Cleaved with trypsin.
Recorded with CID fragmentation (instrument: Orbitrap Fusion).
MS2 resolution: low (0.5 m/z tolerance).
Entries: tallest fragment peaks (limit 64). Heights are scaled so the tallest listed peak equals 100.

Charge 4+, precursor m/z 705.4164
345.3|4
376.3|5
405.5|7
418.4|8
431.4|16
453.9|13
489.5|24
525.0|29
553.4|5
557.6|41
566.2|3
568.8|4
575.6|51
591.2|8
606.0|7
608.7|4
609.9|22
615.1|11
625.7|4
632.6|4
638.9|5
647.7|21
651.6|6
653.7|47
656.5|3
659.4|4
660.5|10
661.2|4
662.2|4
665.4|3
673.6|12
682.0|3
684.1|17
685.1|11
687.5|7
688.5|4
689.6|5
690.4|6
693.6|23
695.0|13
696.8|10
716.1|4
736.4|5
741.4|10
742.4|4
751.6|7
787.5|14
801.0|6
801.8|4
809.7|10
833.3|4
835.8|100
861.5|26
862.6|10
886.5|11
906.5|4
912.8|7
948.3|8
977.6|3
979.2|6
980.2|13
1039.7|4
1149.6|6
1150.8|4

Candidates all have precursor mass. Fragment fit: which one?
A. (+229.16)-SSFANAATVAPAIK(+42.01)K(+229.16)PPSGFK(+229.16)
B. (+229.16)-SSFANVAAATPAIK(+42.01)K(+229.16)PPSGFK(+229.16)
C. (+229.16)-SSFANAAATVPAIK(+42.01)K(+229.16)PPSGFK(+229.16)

Chosen: B ((+229.16)-SSFANVAAATPAIK(+42.01)K(+229.16)PPSGFK(+229.16)). In terms of matched b and y ions, the counts are 15 for A, 20 for B and 15 for C.

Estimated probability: 99%
Marked peaks:
mz,ion
861.5,y6
431.4,y6²⁺
609.9,y7²⁺
835.8,y11²⁺
557.6,y11³⁺
886.5,y12²⁺
736.4,b5
418.4,b6²⁺
906.5,b7
453.9,b7²⁺
977.6,b8
489.5,b8²⁺
1149.6,b10
575.6,b10²⁺
659.4,b12²⁺
716.1,b13²⁺
801.0,b14²⁺
653.7,b15³⁺
525.0,b9²⁺ or y10³⁺
615.1,b11-H2O²⁺ or y13³⁺
862.6,y6 iso1
1150.8,b10 iso1